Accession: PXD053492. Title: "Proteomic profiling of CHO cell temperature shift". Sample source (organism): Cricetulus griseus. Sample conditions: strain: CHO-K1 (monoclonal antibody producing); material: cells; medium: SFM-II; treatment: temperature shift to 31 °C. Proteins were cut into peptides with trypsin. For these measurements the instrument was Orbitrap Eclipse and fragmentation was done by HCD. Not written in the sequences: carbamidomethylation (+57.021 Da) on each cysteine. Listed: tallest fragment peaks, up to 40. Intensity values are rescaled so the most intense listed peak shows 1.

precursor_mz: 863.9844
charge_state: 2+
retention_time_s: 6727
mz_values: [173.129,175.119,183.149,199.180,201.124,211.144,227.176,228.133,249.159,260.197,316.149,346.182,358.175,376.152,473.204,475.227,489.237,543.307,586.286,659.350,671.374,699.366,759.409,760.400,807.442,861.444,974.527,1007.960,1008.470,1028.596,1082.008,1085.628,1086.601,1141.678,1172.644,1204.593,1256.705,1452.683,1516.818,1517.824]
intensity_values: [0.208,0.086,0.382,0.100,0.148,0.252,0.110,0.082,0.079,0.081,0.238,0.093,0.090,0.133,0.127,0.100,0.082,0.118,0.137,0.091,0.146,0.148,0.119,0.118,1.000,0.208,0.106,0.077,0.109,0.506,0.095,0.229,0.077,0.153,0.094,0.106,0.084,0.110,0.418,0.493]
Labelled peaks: {"260.197": "y2 +LK", "1028.596": "y10", "1141.678": "y11 +L", "1256.705": "y12 +D", "1516.818": "y14 +PY", "807.442": "y15^2+ +P", "211.144": "b2 +LP", "586.286": "b5 +PYD", "699.366": "b6 +L", "183.149": "a2", "671.374": "a6", "173.129": "int VT-CO", "201.124": "int VT", "358.175": "int PPY", "376.152": "int PYD", "473.204": "int PPYD", "1517.824": "y14 iso1"}
Proposed sequence: LPPYDLPGVTSVVELK (prob. 90%)
Chemical formula: C81H131N17O24; Calculated monoisotopic mass: 1725.9553 Da; Bond coverage: 6 of 15; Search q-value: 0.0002; Residues the ladder does not order: P3-Y4, P7-E14, L15-K16